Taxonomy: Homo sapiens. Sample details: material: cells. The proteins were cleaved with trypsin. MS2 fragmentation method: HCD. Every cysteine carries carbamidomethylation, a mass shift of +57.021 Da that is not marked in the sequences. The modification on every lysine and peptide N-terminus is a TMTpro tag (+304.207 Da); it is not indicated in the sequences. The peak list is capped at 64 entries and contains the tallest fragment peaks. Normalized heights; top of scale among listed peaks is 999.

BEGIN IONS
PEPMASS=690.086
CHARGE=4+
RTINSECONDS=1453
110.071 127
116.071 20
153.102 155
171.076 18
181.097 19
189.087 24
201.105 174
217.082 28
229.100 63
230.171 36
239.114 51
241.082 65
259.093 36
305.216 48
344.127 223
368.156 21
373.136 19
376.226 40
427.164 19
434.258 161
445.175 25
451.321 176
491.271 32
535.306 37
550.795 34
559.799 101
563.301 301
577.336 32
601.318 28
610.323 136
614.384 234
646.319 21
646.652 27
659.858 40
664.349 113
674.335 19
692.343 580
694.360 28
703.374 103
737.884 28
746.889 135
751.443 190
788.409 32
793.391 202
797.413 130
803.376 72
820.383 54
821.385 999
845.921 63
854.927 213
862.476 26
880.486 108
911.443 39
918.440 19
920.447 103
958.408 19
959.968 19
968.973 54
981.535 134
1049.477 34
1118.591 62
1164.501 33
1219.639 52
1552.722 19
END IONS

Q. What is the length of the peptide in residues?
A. Peptide length = 18 residues.

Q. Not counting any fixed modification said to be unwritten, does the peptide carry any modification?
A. No reportable modification.

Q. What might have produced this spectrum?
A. EEEEPMDTSSVTHTEHYK [firm]

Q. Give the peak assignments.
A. H immonium 110.07, int. TS-H2O 171.08, int. TS 189.09, int. PM-CO 201.11, int. DT 217.08, int. PM 229.10, int. TH 239.11, int. EE-H2O 241.08, int. EE 259.09, cleaved tag 305.22, int. PMD 344.13, int. HTE 368.16, y3 2+ 376.23, b1 434.26, int. PMDT 445.18, y1 451.32, y5 2+ 491.27, a2 535.31, y6-H2O 2+ 550.80, y6 2+ 559.80, b2 563.30, y7-H2O 2+ 601.32, y7 2+ 610.32, y2 614.38, y14 3+ 646.32, y14 3+ 13C 646.65, y8 2+ 659.86, a3 664.35, b3-H2O 674.34, b3 692.34, y9 2+ 703.37, y10-H2O 2+ 737.88, y10 2+ 746.89, y3 751.44, y11-H2O 2+ 788.41, a4 793.39, y11 2+ 797.41, b4-H2O 803.38, b4 821.39, y12-H2O 2+ 845.92, y12 2+ 854.93, y4-H2O 862.48, y4 880.49, y13-H2O 2+ 911.44, b5 918.44, y13 2+ 920.45, y14-H2O 2+ 959.97, y14 2+ 968.97, y5 981.54, b6 1049.48, y6 1118.59, b7 1164.50, y7 1219.64

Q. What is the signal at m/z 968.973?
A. You are looking at y14 2+ at m/z 968.973, which corresponds to the last 14 residues (PMDTSSVTHTEHYK), charge 2+.

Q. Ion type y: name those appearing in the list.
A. y1, y2, y3, y4, y5, y6, y7, y8, y9, y10, y11, y12, y13 and y14.

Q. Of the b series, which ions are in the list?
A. b1, b2, b3, b4, b5, b6 and b7.

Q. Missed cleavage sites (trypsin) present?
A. No, none.